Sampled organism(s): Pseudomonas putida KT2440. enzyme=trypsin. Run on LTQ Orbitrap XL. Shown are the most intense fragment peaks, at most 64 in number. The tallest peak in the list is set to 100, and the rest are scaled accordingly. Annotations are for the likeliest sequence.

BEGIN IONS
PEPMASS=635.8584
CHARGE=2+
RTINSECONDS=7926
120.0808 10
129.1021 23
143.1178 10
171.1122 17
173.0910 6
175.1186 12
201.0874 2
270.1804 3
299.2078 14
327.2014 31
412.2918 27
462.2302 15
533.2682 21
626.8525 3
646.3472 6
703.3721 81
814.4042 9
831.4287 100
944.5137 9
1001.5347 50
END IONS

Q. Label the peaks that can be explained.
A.
175.1186 y1
462.2302 y4
533.2682 y5
646.3472 y6
703.3721 y7
831.4287 y8
944.5137 y9
1001.5347 y10
171.1122 b2
270.1804 b3
327.2014 b4
814.4042 y8-NH3
143.1178 a2
299.2078 a4
626.8525 precursor-H2O^2
173.0910 internal-AE-CO
201.0874 internal-AE

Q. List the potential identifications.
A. LGVGIQGLASAER (99%)

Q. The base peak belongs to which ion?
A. That peak, m/z 831.4287, is y8: the last 8 residues (QGLASAER), charge 1+.

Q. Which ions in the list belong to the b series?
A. b2, b3 and b4.

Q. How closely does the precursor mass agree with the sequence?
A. The theoretical value, m/z 635.8593, yields a relative error of -1.5 ppm.